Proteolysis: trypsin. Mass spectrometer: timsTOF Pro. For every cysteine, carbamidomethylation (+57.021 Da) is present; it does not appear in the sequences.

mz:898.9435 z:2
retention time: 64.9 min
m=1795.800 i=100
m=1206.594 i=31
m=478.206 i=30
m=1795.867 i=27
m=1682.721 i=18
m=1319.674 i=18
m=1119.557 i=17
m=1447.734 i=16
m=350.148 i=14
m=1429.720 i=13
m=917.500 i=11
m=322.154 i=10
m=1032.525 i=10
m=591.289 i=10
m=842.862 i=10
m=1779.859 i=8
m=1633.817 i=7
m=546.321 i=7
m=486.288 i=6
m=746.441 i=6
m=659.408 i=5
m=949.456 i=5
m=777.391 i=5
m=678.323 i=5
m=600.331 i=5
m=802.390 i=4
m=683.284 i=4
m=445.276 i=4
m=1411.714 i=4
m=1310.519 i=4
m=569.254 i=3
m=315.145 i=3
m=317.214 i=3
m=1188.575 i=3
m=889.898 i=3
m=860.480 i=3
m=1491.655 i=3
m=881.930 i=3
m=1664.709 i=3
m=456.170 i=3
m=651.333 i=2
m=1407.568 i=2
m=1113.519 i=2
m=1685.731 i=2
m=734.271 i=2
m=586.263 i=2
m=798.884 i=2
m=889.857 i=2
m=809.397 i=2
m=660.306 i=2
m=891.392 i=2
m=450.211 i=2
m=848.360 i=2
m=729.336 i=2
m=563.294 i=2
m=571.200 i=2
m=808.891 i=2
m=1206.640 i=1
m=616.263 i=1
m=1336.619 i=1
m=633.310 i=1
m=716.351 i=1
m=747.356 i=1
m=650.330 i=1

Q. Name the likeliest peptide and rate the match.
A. YWQLSSDGNSLTQGIK
Estimated probability: 99%

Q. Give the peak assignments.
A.
317.21: y3 +GIK
445.28: y4 +Q
546.32: y5 +T
659.41: y6 +L
746.44: y7 +S
860.48: y8 +N
917.50: y9 +G
1032.53: y10 +D
1119.56: y11 +S
1206.59: y12 +S
1319.67: y13 +L
1447.73: y14 +Q
1633.82: y15 +W
350.15: b2 +YW
478.21: b3 +Q
591.29: b4 +L
678.32: b5 +S
1188.58: y12-H2O
651.33: y13-H2O^2
1429.72: y14-H2O
808.89: y15-NH3^2
660.31: b5-H2O
322.15: a2
450.21: a3
563.29: a4
650.33: a5
315.15: internal WQ
809.40: y15-NH3^2+i
Apparently also in the isolation window: IPDDQNYFSDDPLEK [z=2] - y4 486.29, b5 569.25, b11 1310.52, b12 1407.57, y14 1682.72